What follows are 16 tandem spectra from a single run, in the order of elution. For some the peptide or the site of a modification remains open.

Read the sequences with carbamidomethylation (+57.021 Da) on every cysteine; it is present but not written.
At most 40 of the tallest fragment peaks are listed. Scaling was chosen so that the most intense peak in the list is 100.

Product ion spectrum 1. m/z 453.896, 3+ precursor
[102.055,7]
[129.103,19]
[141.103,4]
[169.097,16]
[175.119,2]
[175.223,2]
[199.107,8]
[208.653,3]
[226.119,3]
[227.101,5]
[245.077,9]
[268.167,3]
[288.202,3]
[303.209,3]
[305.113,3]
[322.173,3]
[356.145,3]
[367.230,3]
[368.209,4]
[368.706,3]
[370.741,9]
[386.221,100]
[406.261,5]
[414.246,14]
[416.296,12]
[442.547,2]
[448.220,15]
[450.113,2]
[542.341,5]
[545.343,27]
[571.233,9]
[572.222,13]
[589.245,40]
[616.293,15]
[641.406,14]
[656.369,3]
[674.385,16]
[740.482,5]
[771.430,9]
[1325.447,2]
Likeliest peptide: KDETDPEEIRK
How sure: 99%
Other contenders: none
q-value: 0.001
From protein: Heat shock 70 kDa protein cognate 5 (PSYICH_LOCUS1423, A0A9P0G7L8)
Labelled peaks: 303.209 y2, 416.296 y3, 208.653 y3++, 545.343 y4, 674.385 y5, 771.430 y6, 386.221 y6++, 616.293 y10++, 589.245 b5, 129.103 y1-H2O, 656.369 y5-H2O, 226.119 b2-H2O, 227.101 b2-NH3, 356.145 b3-NH3, 571.233 b5-H2O, 572.222 b5-NH3, 448.220 p-NH3+++, 245.077 int(DE), 102.055 immonium E

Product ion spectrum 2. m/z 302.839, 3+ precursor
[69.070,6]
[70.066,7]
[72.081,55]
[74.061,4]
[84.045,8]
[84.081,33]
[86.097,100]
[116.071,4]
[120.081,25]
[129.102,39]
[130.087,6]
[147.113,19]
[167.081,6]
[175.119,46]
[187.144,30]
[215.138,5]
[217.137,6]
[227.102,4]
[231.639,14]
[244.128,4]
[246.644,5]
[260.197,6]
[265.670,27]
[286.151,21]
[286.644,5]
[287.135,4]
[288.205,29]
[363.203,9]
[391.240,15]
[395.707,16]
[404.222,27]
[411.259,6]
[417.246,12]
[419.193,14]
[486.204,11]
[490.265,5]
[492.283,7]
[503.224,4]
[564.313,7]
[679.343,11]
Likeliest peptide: VKDFLER
How sure: 99%
Other contenders: none
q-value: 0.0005
From protein: UTP--glucose-1-phosphate uridylyltransferase (PSYICH_LOCUS2641, A0A9P0CL36)
Labelled peaks: 175.119 y1, 417.246 y3, 564.313 y4, 679.343 y5, 404.222 y6++, 490.265 b4, 286.151 y2-H2O, 287.135 y2-NH3, 395.707 y6-NH3++, 244.128 int(KD), 72.081 immonium V, 84.045 immonium E-H2O, 84.081 immonium K-NH3, 86.097 immonium L/I, 120.081 immonium F

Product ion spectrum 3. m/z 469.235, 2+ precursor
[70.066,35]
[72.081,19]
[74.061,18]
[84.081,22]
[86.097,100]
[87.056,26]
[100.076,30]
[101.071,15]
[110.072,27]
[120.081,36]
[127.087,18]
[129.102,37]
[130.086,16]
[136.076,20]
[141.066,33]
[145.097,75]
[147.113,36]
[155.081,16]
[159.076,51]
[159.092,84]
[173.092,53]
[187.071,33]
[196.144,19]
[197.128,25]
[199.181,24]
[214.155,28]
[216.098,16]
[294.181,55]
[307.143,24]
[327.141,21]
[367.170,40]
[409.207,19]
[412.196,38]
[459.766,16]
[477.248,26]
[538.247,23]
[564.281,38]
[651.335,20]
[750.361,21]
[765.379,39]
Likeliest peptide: ATNLEDFK
How sure: 99%
Other contenders: none
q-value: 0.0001
From protein: Uncharacterized protein (PSYICH_LOCUS14928, A0A9P0GMS7)
Labelled peaks: 147.113 y1, 294.181 y2, 409.207 y3, 538.247 y4, 651.335 y5, 765.379 y6, 173.092 b2, 129.102 y1-H2O, 130.086 y1-NH3, 155.081 b2-H2O, 145.097 a2, 74.061 immonium T, 84.081 immonium K-NH3, 86.097 immonium L/I, 87.056 immonium N, 120.081 immonium F

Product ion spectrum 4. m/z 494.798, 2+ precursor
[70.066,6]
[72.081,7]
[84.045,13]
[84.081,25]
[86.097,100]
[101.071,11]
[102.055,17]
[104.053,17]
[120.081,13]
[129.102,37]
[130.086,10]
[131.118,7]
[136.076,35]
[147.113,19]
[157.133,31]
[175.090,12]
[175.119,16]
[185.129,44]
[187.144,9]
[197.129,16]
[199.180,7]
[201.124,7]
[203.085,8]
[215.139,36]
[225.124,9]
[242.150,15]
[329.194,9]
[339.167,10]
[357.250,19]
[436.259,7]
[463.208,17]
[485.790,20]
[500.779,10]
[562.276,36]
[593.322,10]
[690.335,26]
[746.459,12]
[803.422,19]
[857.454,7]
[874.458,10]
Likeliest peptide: ELNFKPLK
How sure: 90%
Other contenders: none
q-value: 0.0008
From protein: E1 ubiquitin-activating enzyme (PSYICH_LOCUS677, A0A9P0CED6)
Labelled peaks: 147.113 y1, 357.250 y3, 746.459 y6, 129.102 y1-H2O, 130.086 y1-NH3, 225.124 b2-H2O, 339.167 b3-H2O, 102.055 a1, 215.139 a2, 485.790 p-H2O++, 70.066 immonium P, 84.045 immonium E-H2O, 84.081 immonium K-NH3, 86.097 immonium L/I, 120.081 immonium F
Probable second peptide in the scan: LALQVCQR/2 at m/z 494.27, with 175.119 y1, 185.129 b2, 463.208 y3, 562.276 y4, 690.335 y5, 803.422 y6, 874.458 y7

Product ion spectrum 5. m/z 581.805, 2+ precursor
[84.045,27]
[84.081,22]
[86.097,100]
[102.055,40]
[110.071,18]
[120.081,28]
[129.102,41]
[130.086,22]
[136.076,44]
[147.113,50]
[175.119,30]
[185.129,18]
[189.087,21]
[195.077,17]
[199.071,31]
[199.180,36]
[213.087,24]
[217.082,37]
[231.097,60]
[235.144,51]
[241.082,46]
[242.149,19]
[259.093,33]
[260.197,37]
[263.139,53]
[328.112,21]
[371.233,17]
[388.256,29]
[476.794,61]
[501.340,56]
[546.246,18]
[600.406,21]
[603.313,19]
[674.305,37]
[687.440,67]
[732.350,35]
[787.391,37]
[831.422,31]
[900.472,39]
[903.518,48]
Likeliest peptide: VYLLQCPNR
How sure: 99%
Other contenders: none
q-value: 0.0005
From protein: Chitin-binding type-2 domain-containing protein (PSYICH_LOCUS1062, A0A9P0G5L7)
Labelled peaks: 175.119 y1, 546.246 y4, 674.305 y5, 787.391 y6, 900.472 y7, 263.139 b2, 235.144 a2, 84.045 immonium Q-NH3, 86.097 immonium L/I, 136.076 immonium Y

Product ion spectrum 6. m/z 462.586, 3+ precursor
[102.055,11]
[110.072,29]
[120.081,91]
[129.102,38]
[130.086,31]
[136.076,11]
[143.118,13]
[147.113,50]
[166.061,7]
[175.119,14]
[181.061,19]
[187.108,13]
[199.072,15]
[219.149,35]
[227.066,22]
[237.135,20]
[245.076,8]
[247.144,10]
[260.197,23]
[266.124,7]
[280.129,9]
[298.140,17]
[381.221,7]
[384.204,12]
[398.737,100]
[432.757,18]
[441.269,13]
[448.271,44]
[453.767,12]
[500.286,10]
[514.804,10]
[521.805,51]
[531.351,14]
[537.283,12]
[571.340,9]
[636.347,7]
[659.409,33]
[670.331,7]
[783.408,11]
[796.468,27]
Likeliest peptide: EDVFVHQSAIIK
How sure: 99%
Other contenders: none
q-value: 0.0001
Labelled peaks: 147.113 y1, 260.197 y2, 531.351 y5, 659.409 y6, 796.468 y7, 398.737 y7++, 448.271 y8++, 521.805 y9++, 571.340 y10++, 245.076 b2, 129.102 y1-H2O, 130.086 y1-NH3, 227.066 b2-H2O, 102.055 a1, 219.149 int(VF-CO), 237.135 int(VH), 247.144 int(VF), 266.124 int(HQ), 384.204 int(FVH), 110.072 immonium H, 120.081 immonium F

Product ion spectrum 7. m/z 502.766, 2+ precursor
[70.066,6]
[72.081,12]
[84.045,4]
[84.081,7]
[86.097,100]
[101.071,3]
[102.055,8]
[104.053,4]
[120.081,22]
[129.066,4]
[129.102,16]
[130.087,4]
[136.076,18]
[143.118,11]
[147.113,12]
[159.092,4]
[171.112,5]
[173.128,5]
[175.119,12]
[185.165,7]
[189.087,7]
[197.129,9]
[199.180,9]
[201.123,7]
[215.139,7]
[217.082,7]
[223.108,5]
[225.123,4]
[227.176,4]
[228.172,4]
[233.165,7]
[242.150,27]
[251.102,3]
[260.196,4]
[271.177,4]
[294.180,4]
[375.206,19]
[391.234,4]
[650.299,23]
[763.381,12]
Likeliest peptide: AGLLGSMPMK
How sure: 99%
Other contenders: none
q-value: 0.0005
From protein: Dopa decarboxylase (PSYICH_LOCUS9323, A0A9P0D2E0)
Labelled peaks: 147.113 y1, 375.206 y3, 650.299 y6, 763.381 y7, 129.066 b2, 242.150 b3, 129.102 y1-H2O, 130.087 y1-NH3, 101.071 a2, 143.118 int(GL-CO), 171.112 int(GL), 199.180 int(LL-CO), 227.176 int(LL), 70.066 immonium P, 84.081 immonium K-NH3, 86.097 immonium L/I, 104.053 immonium M

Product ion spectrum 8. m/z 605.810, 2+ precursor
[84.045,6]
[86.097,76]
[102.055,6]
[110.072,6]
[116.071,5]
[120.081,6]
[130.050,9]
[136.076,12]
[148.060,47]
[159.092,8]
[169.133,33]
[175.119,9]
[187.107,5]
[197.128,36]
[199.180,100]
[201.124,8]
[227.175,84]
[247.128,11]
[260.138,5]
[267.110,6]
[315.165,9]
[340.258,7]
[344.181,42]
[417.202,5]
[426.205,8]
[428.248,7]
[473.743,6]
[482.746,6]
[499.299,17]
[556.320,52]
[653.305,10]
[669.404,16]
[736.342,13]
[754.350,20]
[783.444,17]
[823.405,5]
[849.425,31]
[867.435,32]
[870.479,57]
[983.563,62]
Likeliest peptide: TWVHETLPVE
How sure: 98%
Other contenders: none
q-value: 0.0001
From protein: Uncharacterized protein (PSYICH_LOCUS665, A0A9P0CKB1)
Labelled peaks: 148.060 y1, 247.128 y2, 344.181 y3, 653.305 b5, 754.350 b6, 867.435 b7, 482.746 b8++, 130.050 y1-H2O, 736.342 b6-H2O, 849.425 b7-H2O, 473.743 b8-H2O++, 260.138 a2, 84.045 immonium E-H2O, 86.097 immonium L/I, 102.055 immonium E, 110.072 immonium H, 159.092 immonium W
Probable second peptide in the scan: IIISNLGPQVR/2 at m/z 605.37, with 175.119 y1, 227.175 b2, 340.258 b3, 499.299 y4, 556.320 y5, 669.404 y6, 783.444 y7, 870.479 y8, 983.563 y9

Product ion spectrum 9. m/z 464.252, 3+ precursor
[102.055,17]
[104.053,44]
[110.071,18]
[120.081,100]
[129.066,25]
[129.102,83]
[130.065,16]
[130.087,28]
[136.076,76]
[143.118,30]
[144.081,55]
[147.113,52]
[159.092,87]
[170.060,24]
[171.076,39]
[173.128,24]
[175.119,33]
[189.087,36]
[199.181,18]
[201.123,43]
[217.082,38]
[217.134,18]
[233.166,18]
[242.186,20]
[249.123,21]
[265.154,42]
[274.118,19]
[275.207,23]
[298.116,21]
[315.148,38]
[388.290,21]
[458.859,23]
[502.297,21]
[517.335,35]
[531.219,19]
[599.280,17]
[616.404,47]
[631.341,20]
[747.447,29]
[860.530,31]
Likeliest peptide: TDWQLMVELKK
How sure: 99%
Other contenders: none
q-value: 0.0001
From protein: Eukaryotic translation initiation factor 5B (PSYICH_LOCUS5341, A0A9P0GBQ5)
Labelled peaks: 147.113 y1, 275.207 y2, 388.290 y3, 517.335 y4, 616.404 y5, 747.447 y6, 860.530 y7, 217.082 b2, 531.219 b4, 129.102 y1-H2O, 130.087 y1-NH3, 189.087 a2, 102.055 immonium E, 104.053 immonium M, 159.092 immonium W

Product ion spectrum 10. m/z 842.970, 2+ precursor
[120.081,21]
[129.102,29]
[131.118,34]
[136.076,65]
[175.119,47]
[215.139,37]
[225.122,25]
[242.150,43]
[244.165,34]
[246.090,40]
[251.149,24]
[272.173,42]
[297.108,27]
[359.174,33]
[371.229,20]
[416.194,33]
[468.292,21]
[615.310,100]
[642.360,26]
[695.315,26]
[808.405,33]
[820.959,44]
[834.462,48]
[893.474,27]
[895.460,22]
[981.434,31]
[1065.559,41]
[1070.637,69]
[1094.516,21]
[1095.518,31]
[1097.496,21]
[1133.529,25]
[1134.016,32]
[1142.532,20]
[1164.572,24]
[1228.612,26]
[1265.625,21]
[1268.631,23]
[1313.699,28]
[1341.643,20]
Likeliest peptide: TRLEDLNLVLNQTR
How sure: 60%
Other contenders: none
Labelled peaks: 175.119 y1, 1070.637 y9, 615.310 b5, 834.462 p-NH3++

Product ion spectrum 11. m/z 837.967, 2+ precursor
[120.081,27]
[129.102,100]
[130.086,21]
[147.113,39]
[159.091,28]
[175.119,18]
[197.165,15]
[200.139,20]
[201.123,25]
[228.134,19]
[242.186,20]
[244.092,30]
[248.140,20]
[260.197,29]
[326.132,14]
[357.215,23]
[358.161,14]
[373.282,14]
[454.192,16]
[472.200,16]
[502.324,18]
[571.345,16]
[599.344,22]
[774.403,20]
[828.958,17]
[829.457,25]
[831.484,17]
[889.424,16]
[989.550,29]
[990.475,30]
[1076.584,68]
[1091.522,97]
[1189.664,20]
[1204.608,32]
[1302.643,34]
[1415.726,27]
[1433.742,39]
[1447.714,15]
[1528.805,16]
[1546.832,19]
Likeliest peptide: KLDELSSASLEELIK
How sure: 90%
Other contenders: none
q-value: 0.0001
From protein: Proteasome subunit alpha type (PSYICH_LOCUS2508, A0A9P0G5Y6)
Labelled peaks: 147.113 y1, 260.197 y2, 373.282 y3, 502.324 y4, 831.484 y7, 989.550 y9, 1076.584 y10, 1189.664 y11, 1433.742 y13, 1546.832 y14, 242.186 b2, 357.215 b3, 599.344 b5, 1302.643 b12, 1415.726 b13, 1528.805 b14, 129.102 y1-H2O, 130.086 y1-NH3, 571.345 a5, 828.958 p-H2O++, 829.457 p-NH3++, 201.123 int(LS), 358.161 int(LDE)

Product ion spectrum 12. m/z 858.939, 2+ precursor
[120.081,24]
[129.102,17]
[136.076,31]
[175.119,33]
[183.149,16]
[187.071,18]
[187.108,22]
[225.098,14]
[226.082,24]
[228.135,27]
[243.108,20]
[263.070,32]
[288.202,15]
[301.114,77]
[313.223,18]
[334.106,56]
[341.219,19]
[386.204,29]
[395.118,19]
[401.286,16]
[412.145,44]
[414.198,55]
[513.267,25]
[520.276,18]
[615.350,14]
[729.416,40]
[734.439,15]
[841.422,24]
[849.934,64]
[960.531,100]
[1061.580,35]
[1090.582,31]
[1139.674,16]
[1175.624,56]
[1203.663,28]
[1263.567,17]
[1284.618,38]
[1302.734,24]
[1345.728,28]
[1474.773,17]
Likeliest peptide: LGGILCCAVCLDLPR
How sure: 90%
Other contenders: none
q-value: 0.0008
From protein: Cysteine and histidine-rich protein 1 (PSYICH_LOCUS3852, A0A9P0CQ01)
Labelled peaks: 175.119 y1, 1263.567 y10, 228.135 b3, 341.219 b4, 313.223 a4, 849.934 p-H2O++

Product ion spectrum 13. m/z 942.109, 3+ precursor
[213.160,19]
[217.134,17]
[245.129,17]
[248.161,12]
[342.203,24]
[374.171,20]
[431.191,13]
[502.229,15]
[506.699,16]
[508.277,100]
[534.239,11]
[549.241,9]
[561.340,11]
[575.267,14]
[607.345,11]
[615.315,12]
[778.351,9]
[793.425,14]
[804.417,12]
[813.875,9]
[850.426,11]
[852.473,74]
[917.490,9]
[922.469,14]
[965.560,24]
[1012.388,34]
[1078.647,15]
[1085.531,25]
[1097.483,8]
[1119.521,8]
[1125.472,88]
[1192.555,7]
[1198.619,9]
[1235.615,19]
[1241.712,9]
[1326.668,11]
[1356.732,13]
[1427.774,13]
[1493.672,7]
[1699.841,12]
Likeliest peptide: SQQCADHNAIPFEGALYEWVPYTK
How sure: 90%
Other contenders: none
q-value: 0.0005
From protein: Papilin (PSYICH_LOCUS11658, A0A9P0D704)
Labelled peaks: 248.161 y2, 508.277 y4, 607.345 y5, 793.425 y6, 922.469 y7, 1085.531 y8, 1198.619 y9, 1326.668 y11, 1699.841 y14, 850.426 y14++, 1012.388 b9, 506.699 b9++, 1125.472 b10, 1097.483 a10, 217.134 int(PF-CO), 245.129 int(PF), 374.171 int(PFE), 431.191 int(PFEG), 502.229 int(PFEGA), 615.315 int(PFEGAL)
Probable second peptide in the scan: VLELADYIIPGHGPIFK/2 at m/z 941.52, with 213.160 b2, 342.203 b3, 561.340 y5, 804.417 b7, 852.473 y8, 965.560 y9, 1078.647 y10, 1241.712 y11, 1356.732 y12, 1427.774 y13

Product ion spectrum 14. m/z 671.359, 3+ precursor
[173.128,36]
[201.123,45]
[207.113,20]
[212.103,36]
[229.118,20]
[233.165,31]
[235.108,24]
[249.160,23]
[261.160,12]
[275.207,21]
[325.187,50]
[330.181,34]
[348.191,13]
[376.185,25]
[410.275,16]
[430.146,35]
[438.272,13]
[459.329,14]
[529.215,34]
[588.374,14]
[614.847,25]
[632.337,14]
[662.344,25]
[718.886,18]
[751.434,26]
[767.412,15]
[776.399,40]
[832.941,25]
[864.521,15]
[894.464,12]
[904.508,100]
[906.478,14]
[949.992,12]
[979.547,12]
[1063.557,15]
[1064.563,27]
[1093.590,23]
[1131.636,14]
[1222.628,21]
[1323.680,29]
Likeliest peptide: LSFLDLTENDLYEAIKK
How sure: 99%
Other contenders: none
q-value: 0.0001
Labelled peaks: 275.207 y2, 459.329 y4, 588.374 y5, 751.434 y6, 864.521 y7, 979.547 y8, 1093.590 y9, 1222.628 y10, 1323.680 y11, 662.344 y11++, 718.886 y12++, 776.399 y13++, 832.941 y14++, 906.478 y15++, 949.992 y16++, 201.123 b2, 348.191 b3, 330.181 b3-H2O, 173.128 a2, 207.113 int(SF-CO), 229.118 int(LD), 233.165 int(FL-CO), 235.108 int(SF), 261.160 int(FL), 376.185 int(FLD)

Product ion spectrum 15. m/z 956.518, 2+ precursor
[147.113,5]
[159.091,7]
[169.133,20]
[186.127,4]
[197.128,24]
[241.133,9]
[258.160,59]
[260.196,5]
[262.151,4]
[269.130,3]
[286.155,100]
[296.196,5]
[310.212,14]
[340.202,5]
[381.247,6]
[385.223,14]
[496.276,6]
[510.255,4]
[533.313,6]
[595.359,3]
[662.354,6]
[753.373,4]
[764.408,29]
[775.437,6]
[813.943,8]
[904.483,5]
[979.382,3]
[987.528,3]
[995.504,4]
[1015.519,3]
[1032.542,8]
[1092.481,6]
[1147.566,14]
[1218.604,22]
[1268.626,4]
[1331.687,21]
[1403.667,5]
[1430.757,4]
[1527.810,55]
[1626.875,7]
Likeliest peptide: WVVPVLADQELECLLK
How sure: 99%
Other contenders: none
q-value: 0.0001
From protein: ubiquitinyl hydrolase 1 (PSYICH_LOCUS11380, A0A9P0D6B1)
Labelled peaks: 147.113 y1, 260.196 y2, 533.313 y4, 662.354 y5, 775.437 y6, 904.483 y7, 1032.542 y8, 1147.566 y9, 1218.604 y10, 1331.687 y11, 1430.757 y12, 1527.810 y13, 764.408 y13++, 1626.875 y14, 813.943 y14++, 286.155 b2, 385.223 b3, 1015.519 y8-NH3, 258.160 a2, 169.133 int(VP-CO), 197.128 int(VP), 296.196 int(VVP), 310.212 int(PVL), 381.247 int(PVLA), 496.276 int(PVLAD), 159.091 immonium W

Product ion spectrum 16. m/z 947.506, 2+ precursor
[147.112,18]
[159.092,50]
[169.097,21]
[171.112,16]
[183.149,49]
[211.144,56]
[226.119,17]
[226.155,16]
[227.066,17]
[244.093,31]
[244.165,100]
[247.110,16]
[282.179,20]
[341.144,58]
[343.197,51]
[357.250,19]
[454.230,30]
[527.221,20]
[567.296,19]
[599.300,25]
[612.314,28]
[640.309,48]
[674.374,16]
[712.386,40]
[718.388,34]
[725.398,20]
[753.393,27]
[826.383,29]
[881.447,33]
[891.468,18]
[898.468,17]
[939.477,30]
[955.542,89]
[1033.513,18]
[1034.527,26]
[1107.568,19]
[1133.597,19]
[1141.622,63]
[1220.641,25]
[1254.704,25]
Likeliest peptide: LPAGDWLWPALWMLPK
How sure: 98%
Other contenders: none
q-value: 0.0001
From protein: GH16 domain-containing protein (PSYICH_LOCUS6312, A0A9P0CUN4)
Labelled peaks: 147.112 y1, 244.165 y2, 357.250 y3, 674.374 y5, 955.542 y8, 1141.622 y9, 1254.704 y10, 211.144 b2, 282.179 b3, 454.230 b5, 640.309 b6, 753.393 b7, 939.477 b8, 1107.568 b10, 1220.641 b11, 226.155 y2-H2O, 712.386 y11-NH3++, 183.149 a2, 612.314 a6, 725.398 a7, 169.097 int(PA), 226.119 int(PAG), 244.093 int(AGD), 341.144 int(PAGD), 527.221 int(PAGDW), 599.300 int(PALWM), 159.092 immonium W

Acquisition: This one is from Psylliodes chrysocephalus. The study asks whether the microRNA pathway regulates obligatory summer dormancy (aestivation) in the cabbage stem flea beetle. Female adults fed dsRNA against Dicer-1 and Drosha, or control dsRNA against GFP, were sampled before aestivation (5 days) and during aestivation (15 days), with controls also at 30 days. Whole-body proteomes were compared by label-free quantification. Sample conditions: material: whole body, adult females (pool of 4). The digest was prepared with trypsin. The spectra come from Q Exactive, and fragmentation was by HCD.